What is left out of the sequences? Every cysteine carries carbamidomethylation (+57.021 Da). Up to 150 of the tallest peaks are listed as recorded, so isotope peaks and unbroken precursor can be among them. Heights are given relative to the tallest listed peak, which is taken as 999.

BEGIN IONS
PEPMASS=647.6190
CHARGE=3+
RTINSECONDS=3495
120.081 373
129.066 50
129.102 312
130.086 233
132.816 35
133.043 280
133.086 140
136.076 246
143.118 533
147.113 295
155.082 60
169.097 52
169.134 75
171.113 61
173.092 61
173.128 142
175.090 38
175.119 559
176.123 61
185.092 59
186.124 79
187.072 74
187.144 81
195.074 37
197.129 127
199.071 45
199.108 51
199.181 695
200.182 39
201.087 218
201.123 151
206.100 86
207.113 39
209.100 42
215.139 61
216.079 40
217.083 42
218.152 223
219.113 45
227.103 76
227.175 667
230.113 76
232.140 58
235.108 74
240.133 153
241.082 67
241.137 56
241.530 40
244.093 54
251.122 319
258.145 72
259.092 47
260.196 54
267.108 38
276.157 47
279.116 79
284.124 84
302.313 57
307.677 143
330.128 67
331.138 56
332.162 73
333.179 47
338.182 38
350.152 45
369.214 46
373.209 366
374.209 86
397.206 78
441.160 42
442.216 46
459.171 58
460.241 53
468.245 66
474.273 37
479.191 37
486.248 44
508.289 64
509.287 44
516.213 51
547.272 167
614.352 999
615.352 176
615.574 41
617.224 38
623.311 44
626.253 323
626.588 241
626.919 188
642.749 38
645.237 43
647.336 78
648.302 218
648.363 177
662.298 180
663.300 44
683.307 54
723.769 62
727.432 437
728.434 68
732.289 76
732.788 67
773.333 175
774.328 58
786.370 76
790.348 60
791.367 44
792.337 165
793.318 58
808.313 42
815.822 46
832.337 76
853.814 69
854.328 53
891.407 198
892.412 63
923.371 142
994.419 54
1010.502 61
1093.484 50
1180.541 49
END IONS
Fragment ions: imm F at 120.081 | y3 at 373.209 | a2 at 251.122 | y1-H2O at 129.102 | y1 at 147.113 | y1-NH3 at 130.086 | y8 at 891.407 | y6 at 662.298 | y7-NH3 at 773.333 | y5 at 547.272 | y3 13C at 374.209 | b2 at 279.116 | y2-H2O at 258.145 | internal AEE at 330.128 | y8 13C at 892.412 | internal AEEE at 459.171 | y4 at 460.241 | y2 at 276.157 | b3 at 350.152 | y6 13C at 663.300 | b7 at 808.313 | b4 at 479.191
Suggested sequence: MFAEEEAELTQDSSPEK, very strong
Calculated monoisotopic mass: 1939.8357 Da | Mass error: -0.3 ppm | Bond coverage: 11 of 16 | Protein's organism: Mus musculus | Neutral mass: 1939.835 Da

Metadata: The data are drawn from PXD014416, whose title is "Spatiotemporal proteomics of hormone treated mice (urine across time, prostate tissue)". Sample origin: Mus musculus. The sample: material: prostate; treatment: untreated; time: 8 weeks. Digestion was done with trypsin. Acquired on Q Exactive with HCD.